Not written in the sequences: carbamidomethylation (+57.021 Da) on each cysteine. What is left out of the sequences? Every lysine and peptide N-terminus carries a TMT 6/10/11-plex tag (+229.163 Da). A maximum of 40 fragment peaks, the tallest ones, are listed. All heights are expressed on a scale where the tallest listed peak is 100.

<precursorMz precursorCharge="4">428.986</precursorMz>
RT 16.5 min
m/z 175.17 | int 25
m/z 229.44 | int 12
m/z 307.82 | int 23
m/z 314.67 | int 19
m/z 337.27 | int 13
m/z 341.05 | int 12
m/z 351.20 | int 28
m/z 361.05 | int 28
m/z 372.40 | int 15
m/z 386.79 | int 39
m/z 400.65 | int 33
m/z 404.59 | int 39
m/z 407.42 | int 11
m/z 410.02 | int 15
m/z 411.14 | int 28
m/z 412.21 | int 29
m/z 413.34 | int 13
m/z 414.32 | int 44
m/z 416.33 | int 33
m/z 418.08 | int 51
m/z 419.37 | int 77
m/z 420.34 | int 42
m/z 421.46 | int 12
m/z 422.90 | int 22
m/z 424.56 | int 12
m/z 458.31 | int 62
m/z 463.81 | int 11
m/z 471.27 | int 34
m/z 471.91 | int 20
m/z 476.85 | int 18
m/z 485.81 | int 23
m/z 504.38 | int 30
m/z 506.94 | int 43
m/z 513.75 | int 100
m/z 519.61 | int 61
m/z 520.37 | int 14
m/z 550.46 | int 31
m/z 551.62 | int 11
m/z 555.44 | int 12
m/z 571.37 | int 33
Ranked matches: {"RSVEAPTERPGER": "very strong"}
Modifications: only the fixed ones
Formula: C68[13C]4H122N23[15N]O24
Monoisotopic mass: 1711.9168 Da
Explained intensity: 33%
Protein match: Gem-associated protein 8 (GEMIN8, Q9NWZ8)
Residues: 184-196
Taxon: Homo sapiens
Residues whose order the peaks leave open: R1-V3, G11-E12
Peak labels:
ion	m/z
y1	175.17
y5(2+)	307.82
y3	361.05
y6(2+)	372.40
b5(2+)	386.79
y7(2+)	422.90
y4	458.31
y8(2+)	471.27
b7(2+)	485.81
y9(2+)	506.94
b8(2+)	550.46
b3-NH3	555.44
y10(2+)	571.37

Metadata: The sample was sourced from Homo sapiens. Sample details: fraction: 5. The proteins were cleaved with trypsin. Acquired on Orbitrap Fusion Lumos with CID. The fragment scans are low resolution (about ±0.5 m/z).